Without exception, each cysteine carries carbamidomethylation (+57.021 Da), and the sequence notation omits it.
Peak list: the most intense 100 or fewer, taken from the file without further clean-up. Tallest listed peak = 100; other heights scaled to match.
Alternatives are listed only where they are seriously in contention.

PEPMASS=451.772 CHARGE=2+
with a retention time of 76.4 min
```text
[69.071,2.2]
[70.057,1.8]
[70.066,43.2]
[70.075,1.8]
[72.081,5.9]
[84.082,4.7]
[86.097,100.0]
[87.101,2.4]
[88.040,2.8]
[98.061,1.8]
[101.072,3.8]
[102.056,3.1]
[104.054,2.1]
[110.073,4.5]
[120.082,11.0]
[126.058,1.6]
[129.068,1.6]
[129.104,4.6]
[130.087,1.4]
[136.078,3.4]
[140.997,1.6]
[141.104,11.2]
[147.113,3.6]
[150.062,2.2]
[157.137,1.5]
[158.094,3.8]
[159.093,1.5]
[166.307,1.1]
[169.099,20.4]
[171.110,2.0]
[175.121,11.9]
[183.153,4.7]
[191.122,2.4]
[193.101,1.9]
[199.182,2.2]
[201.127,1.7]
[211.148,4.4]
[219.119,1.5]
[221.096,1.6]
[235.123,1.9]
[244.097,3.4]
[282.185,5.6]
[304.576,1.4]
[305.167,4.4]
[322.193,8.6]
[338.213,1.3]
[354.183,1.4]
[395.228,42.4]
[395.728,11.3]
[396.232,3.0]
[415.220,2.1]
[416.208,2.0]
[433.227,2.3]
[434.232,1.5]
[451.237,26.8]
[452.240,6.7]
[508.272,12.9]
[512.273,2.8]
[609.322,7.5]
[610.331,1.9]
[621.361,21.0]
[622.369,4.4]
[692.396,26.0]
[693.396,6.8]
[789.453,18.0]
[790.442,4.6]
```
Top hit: IPAIWFR, 99%
Bonds covered: 6 of 6 | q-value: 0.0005 | Source protein: Endoplasmic reticulum-Golgi intermediate compartment protein 1 (ERGIC1, Q969X5) | Protein's organism: Homo sapiens | Cleavage: one end was not made by the enzyme | Order taken from the database: none
Peak identities: 86.097 -> imm. L/I, 70.066 -> imm. P, 395.228 -> y6^2, 692.396 -> y5, 621.361 -> y4, 169.099 -> internal PA, 789.453 -> y6, 508.272 -> y3, 175.121 -> y1, 395.728 -> y6^2 M+1, 141.104 -> internal PA-28, 120.082 -> imm. F, 322.193 -> y2, 693.396 -> y5 M+1, 282.185 -> b3, 183.153 -> a2, 211.148 -> b2, 305.167 -> y2-17, 622.369 -> y4 M+1, 158.094 -> y1-17, 396.232 -> y6^2 M+2, 87.101 -> imm. L/I M+1, 159.093 -> imm. W

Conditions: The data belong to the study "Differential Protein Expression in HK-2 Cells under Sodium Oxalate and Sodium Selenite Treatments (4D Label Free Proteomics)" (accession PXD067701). Biological source: Homo sapiens. Sample conditions: strain: HK-2; material: cells. Enzyme used for proteolysis: trypsin. Instrument: Q Exactive; fragmentation: HCD.